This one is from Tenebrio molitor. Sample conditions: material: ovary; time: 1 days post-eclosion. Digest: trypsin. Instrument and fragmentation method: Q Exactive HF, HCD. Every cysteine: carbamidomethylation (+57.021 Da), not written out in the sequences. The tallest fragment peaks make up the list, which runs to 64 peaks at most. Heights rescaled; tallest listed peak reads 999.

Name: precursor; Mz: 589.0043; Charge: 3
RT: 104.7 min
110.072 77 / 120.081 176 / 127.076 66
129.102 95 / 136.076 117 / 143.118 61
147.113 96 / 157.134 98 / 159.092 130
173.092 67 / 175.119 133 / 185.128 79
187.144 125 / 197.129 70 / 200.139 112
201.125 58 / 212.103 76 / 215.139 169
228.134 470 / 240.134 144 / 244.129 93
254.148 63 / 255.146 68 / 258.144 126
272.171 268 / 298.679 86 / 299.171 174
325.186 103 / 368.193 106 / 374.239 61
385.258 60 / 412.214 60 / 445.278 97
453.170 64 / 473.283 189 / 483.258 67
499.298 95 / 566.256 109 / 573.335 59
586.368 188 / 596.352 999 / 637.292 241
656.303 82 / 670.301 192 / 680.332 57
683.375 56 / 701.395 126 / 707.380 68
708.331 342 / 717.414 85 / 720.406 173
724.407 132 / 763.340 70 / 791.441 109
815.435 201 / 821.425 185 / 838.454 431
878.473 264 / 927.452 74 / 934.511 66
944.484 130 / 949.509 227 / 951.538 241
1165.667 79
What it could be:
  GSLTAAVTLLNQPNLPR [confident]
Monoisotopic mass: 1763.9894 Da
Precursor error: +1.0 ppm
Intensity explained: 38%
Protein: Apolipophorin (GEV33_014302, A0A8J6LD42)
Protein's organism: Tenebrio molitor
Precursor neutral mass: 1763.991 Da
Order not fixed by the main ion series: G1-L3, T4-V7, T8-L9
Annotation: y5 = 596.352, y7 = 838.454, y2 = 272.171, y8 = 951.538, y7-17 = 821.425, b3-18 = 240.134, y1 = 175.119, y6 = 724.407, b3 = 258.144, PNL internal = 325.186, y4 = 499.298, TAA internal = 244.129, y5^2 = 298.679, y10 = 1165.667, y6-17 = 707.380, y2-17 = 255.146, b6-18 = 483.258, y8-17 = 934.511, y3 = 385.258, b8-18 = 683.375